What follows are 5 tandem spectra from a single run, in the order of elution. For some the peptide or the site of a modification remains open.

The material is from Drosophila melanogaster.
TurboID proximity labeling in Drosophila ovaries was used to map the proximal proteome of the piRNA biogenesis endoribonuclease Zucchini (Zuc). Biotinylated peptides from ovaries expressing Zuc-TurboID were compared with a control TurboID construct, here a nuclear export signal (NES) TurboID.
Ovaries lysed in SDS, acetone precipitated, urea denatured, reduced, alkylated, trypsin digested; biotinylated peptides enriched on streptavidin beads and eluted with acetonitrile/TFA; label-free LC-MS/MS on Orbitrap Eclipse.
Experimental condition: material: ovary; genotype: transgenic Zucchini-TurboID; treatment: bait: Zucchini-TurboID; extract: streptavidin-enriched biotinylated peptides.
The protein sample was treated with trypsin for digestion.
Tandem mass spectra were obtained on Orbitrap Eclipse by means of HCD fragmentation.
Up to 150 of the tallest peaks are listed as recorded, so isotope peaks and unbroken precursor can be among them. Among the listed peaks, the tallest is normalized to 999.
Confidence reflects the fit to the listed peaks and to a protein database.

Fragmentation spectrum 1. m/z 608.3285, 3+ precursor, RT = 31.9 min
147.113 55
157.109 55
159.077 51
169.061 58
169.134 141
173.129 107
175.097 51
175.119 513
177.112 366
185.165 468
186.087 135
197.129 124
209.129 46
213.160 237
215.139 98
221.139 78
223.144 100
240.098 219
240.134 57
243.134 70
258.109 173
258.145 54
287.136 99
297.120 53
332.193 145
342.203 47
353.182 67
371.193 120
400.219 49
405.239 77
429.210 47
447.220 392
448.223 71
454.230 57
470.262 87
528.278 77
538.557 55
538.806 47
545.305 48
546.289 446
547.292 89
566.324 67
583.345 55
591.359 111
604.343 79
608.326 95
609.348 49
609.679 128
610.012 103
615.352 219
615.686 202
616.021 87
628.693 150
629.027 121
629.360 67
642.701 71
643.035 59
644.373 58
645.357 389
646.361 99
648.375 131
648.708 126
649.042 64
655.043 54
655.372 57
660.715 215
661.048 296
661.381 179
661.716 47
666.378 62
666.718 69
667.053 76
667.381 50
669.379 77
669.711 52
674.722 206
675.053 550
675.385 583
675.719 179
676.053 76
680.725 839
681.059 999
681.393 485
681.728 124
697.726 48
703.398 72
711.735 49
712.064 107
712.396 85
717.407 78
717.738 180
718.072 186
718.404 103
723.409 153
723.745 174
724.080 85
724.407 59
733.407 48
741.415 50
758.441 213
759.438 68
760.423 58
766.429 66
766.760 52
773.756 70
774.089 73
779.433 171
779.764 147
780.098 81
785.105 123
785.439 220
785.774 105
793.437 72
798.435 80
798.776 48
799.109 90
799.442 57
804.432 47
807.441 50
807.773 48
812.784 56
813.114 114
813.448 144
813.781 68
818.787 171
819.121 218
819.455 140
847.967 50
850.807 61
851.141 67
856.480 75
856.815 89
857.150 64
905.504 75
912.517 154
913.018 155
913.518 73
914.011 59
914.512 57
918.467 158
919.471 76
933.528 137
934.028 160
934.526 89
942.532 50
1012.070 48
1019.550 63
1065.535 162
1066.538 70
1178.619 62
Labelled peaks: 147.113 (y1 +K) | 332.193 (y3 +GQ) | 447.220 (y4 +N(deam)) | 546.289 (y5 +V) | 645.357 (y6 +V) | 758.441 (y7 +L) | 905.504 (y8 +F) | 1019.550 (y10 +GG) | 604.343 (b6) | 804.432 (b8 +AE) | 918.467 (b10 +GG) | 1065.535 (b11 +F) | 1178.619 (b12 +L) | 258.145 (y2-NH3) | 429.210 (y4-H2O) | 741.415 (y7-NH3) | 608.326 (prec^3) | 448.223 (y4 iso1) | 547.292 (y5 iso1) | 646.361 (y6 iso1) | 759.438 (y7 iso1) | 919.471 (b10 iso1) | 1066.538 (b11 iso1)
Best hit: FKGTVAAEGGFLVVN(deam)GQK [0.98]
Theoretical neutral mass: 1821.9625 Da
Intensity explained: 15%
Observed mass: 1821.964 Da

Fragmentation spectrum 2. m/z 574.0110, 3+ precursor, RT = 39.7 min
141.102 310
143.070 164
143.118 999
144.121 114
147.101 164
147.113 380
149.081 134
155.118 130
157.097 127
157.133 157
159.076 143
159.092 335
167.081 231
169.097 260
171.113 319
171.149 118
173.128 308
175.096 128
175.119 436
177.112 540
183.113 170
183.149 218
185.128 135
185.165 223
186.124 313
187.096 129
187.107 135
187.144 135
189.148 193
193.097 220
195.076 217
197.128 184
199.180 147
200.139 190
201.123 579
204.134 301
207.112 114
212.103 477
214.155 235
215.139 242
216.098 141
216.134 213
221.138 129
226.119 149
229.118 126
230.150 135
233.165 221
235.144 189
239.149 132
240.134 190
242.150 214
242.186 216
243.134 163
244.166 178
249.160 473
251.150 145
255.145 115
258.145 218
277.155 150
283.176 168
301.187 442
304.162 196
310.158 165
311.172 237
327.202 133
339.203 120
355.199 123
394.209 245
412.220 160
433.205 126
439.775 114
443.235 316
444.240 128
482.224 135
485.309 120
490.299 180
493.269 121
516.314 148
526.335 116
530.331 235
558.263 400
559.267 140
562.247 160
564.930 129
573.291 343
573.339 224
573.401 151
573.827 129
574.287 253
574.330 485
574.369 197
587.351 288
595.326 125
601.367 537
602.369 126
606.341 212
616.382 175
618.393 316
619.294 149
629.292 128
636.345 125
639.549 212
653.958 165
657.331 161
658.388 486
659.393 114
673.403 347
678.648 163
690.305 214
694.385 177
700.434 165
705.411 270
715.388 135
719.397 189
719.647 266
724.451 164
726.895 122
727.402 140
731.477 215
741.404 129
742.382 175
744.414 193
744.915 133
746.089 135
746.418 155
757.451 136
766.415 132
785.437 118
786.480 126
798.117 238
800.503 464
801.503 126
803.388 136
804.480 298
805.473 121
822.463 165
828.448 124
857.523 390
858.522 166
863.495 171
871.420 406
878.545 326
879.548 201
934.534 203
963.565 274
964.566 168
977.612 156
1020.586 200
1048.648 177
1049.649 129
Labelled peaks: 147.113 (y1 +K) | 244.166 (y2 +P) | 230.150 (y4^2 +SK) | 530.331 (y5 +A) | 601.367 (y6 +A) | 301.187 (y6^2) | 700.434 (y7 +V) | 863.495 (y8 +Y) | 934.534 (y9 +A) | 526.335 (b4) | 673.403 (b5 +F) | 786.480 (b6 +L) | 857.523 (b7 +A) | 1020.586 (b8 +Y) | 602.369 (y6 iso1) | 858.522 (b7 iso1)
Best hit: K(cam)VIQFLAYVAASKPK [0.50]; alternatively (cam)-KVIQFLAYVAASKPK [0.35]
Localization is not certain.
Observed mass: 1719.011 Da

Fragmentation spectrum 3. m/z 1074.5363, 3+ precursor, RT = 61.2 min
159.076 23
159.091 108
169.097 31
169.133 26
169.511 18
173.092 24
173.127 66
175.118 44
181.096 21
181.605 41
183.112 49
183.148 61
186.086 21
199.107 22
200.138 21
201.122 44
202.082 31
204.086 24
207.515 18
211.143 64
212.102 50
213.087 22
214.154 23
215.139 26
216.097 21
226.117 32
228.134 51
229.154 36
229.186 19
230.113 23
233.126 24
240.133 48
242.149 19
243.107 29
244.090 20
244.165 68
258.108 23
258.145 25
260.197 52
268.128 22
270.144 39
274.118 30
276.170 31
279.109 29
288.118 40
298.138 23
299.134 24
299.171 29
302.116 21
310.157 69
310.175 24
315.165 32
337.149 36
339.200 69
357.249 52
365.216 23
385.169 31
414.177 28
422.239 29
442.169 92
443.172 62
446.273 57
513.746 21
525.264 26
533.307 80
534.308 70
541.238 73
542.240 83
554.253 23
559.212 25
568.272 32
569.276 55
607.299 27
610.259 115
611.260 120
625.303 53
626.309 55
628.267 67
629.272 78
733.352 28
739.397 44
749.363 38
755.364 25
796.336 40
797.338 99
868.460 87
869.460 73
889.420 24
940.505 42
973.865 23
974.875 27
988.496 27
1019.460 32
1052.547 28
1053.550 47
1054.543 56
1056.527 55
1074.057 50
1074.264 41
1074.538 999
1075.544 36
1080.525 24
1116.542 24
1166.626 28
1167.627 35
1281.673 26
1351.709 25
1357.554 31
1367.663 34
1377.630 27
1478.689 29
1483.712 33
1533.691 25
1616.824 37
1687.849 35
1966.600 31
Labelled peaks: 244.165 (y2 +PK) | 357.249 (y3 +L) | 868.460 (y7) | 1053.550 (y9 +NA) | 1166.626 (y10 +L) | 1351.709 (y12 +NA) | 173.092 (b2 +TA) | 288.118 (b3 +D) | 385.169 (b4 +P) | 626.309 (b6 +LQ) | 739.397 (b7 +I) | 1367.663 (b12-H2O) | 869.460 (y7 iso1) | 1167.627 (y10 iso1)
Best hit: TADPLQINQQEFFATYNALNAPYNHLPK selected as M+3 [0.80]; alternatively TADPLQINQQEFFATYN(deam)ALNAPYNHLPK selected as M+2 [0.05]
A deamidated peptide is hard to tell from a heavier isotope of the unmodified one.
Observed mass: 3220.587 Da (M+3 peak)

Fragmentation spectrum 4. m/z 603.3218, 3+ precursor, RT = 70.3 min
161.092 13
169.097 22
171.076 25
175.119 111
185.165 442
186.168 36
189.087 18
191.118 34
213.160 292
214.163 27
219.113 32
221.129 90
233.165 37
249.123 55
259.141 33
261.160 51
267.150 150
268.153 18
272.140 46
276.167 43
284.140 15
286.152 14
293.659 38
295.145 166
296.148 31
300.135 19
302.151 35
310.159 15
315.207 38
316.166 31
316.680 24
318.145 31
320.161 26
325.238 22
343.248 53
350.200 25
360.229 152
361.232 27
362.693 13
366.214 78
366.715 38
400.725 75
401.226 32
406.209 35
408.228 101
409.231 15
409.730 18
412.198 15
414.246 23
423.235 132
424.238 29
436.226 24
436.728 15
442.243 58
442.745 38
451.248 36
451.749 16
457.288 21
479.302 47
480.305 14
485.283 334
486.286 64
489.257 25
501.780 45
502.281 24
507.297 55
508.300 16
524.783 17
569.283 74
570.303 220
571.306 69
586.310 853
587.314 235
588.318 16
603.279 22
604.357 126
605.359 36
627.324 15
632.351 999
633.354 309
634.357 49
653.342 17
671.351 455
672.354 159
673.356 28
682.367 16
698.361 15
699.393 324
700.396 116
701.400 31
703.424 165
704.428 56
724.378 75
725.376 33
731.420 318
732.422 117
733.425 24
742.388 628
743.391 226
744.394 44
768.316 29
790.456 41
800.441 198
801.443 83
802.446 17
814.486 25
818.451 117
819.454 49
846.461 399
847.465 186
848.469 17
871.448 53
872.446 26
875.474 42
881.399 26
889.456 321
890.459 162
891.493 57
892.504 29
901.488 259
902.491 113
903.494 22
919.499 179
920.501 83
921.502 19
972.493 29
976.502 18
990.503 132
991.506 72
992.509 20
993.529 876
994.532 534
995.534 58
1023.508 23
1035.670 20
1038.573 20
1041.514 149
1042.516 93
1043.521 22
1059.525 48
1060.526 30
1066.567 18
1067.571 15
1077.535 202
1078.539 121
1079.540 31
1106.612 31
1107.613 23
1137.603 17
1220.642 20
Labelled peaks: 175.119 (y1 +R) | 276.167 (y2 +T) | 423.235 (y3 +F) | 570.303 (y4 +F) | 671.351 (y5 +T) | 742.388 (y6 +A) | 889.456 (y7 +F) | 990.503 (y8 +T) | 1077.535 (y9 +S) | 414.246 (b3 +(cam)-RTV) | 485.283 (b4 +A) | 632.351 (b5 +F) | 316.680 (b5^2) | 731.420 (b6 +V) | 366.214 (b6^2) | 818.451 (b7 +S) | 409.730 (b7^2) | 919.499 (b8 +T) | 1066.567 (b9 +F) | 1137.603 (b10 +A) | 259.141 (y2-NH3) | 406.209 (y3-NH3) | 653.342 (y5-H2O) | 724.378 (y6-H2O) | 362.693 (y6-H2O^2) | 871.448 (y7-H2O) | 436.226 (y7-H2O^2) | 972.493 (y8-H2O) | 1059.525 (y9-H2O) | 800.441 (b7-H2O) | 400.725 (b7-H2O^2) | 901.488 (b8-H2O) | 451.248 (b8-H2O^2) | 524.783 (b9-H2O^2) | 1220.642 (b11-H2O) | 457.288 (a4) | 604.357 (a5) | 703.424 (a6) | 790.456 (a7) | 1038.573 (a9) | 161.092 (internal ST-CO) | 171.076 (internal ST-H2O) | 189.087 (internal ST) | 191.118 (internal AF-CO) | 219.113 (internal AF) | 221.129 (internal TF-CO) | 249.123 (internal TF) | 267.150 (internal FF-CO) | 295.145 (internal FF) | 302.151 (internal TFA-H2O) | 320.161 (internal TFA) | 268.153 (internal FF-CO iso1) | 296.148 (internal FF iso1) | 366.715 (b6^2 iso1) | 401.226 (b7-H2O^2 iso1) | 424.238 (y3 iso1) | 436.728 (y7-H2O^2 iso1) | 451.749 (b8-H2O^2 iso1) | 486.286 (b4 iso1) | 571.306 (y4 iso1) | 605.359 (a5 iso1) | 633.354 (b5 iso1) | 634.357 (b5 iso2) | 672.354 (y5 iso1) | 673.356 (y5 iso2) | 704.428 (a6 iso1) | 725.376 (y6-H2O iso1) | 732.422 (b6 iso1) | 733.425 (b6 iso2) | 743.391 (y6 iso1) | 744.394 (y6 iso2) | 801.443 (b7-H2O iso1) | 802.446 (b7-H2O iso2) | 819.454 (b7 iso1) | 872.446 (y7-H2O iso1) | 890.459 (y7 iso1) | 902.491 (b8-H2O iso1) | 903.494 (b8-H2O iso2) | 920.501 (b8 iso1) | 921.502 (b8 iso2) | 991.506 (y8 iso1) | 992.509 (y8 iso2) | 1060.526 (y9-H2O iso1) | 1067.571 (b9 iso1) | 1078.539 (y9 iso1) | 1079.540 (y9 iso2)
Best hit: (cam)-RTVAFVSTFATFFTR [0.30]
Observed mass: 1806.944 Da

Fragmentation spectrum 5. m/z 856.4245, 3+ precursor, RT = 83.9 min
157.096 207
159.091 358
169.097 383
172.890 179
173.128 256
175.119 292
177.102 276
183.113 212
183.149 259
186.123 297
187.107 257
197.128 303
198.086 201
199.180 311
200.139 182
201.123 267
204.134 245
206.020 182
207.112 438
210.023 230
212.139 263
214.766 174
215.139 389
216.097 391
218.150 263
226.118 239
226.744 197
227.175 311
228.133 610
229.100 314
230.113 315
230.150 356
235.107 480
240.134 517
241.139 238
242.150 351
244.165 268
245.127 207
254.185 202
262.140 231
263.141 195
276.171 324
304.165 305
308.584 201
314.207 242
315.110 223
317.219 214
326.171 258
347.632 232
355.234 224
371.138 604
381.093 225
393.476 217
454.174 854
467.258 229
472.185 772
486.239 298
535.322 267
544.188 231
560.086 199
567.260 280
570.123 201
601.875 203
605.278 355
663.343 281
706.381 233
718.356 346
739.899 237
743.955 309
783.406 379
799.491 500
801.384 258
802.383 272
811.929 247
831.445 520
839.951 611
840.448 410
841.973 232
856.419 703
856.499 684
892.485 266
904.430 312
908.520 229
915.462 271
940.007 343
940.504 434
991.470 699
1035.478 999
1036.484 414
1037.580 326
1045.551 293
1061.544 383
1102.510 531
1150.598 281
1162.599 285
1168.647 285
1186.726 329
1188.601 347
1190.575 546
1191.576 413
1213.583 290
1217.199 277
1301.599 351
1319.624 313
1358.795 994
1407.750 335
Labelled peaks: 262.140 (y2 +DK) | 605.278 (y5 +DDL) | 718.356 (y6 +L) | 831.445 (y7 +L) | 991.470 (y8 +C(cam)) | 1190.575 (y10 +AQ) | 235.107 (b2 +FS) | 904.430 (b8) | 1035.478 (b9 +M) | 1102.510 (y9-NH3) | 1301.599 (y11-NH3) | 915.462 (b16-H2O^2) | 207.112 (a2) | 304.165 (a3) | 1036.484 (b9 iso1) | 1191.576 (y10 iso1)
Best hit: FSPDKIDTMIVQAQC(cam)LLDDLDK selected as M+2 [0.85]
Theoretical neutral mass: 2564.2502 Da
Intensity explained: 20%
Observed mass: 2566.252 Da (M+2 peak)